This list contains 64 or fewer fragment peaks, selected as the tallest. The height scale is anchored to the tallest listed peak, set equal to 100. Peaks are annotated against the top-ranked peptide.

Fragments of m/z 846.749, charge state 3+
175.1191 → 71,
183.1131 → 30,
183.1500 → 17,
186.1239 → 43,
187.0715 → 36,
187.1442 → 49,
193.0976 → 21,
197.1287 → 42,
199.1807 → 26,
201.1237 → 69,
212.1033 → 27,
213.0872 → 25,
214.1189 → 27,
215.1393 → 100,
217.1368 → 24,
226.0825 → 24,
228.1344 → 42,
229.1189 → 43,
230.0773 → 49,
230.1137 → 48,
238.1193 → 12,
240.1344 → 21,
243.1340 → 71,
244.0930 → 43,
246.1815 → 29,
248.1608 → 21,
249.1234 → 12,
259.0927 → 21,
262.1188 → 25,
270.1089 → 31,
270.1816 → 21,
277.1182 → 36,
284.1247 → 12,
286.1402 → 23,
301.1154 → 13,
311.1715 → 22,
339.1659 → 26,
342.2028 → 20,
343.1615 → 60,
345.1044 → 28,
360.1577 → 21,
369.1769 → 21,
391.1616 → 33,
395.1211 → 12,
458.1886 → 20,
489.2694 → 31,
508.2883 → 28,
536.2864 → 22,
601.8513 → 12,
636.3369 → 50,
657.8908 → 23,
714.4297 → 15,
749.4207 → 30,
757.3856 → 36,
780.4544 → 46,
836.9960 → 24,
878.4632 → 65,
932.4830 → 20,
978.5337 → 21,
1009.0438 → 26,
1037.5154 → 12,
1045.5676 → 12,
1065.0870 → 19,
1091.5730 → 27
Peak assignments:
246.1815	y2 +VK
489.2694	y4 +NE
636.3369	y5 +F
749.4207	y6 +L
878.4632	y7 +E
1091.5730	y9 +NV
243.1340	b2 +LE
339.1659	b3-H2O
215.1393	a2
286.1402	internal EVG
301.1154	internal ENG
342.2028	internal VEL
343.1615	internal NVE
391.1616	internal FNE
Interpretation: LENGEEFEVGTELNVELFNEVK - probable
Mods: none
Elemental formula: C112H172N26O41
Matched intensity: 29%
Bond coverage: 7 of 21
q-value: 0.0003
Measured neutral mass: 2537.225 Da
Residues whose order the peaks leave open: L1-E2, N3-L13, N14-V15, N19-E20, V21-K22

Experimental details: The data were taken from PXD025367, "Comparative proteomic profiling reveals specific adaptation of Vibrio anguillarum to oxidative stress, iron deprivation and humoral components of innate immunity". The specimen is from Vibrio anguillarum. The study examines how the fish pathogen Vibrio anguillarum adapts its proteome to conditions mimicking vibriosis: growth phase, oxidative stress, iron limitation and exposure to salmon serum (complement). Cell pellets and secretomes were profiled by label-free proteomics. Protease used: trypsin. Fragmentation by HCD; spectra measured on Q Exactive.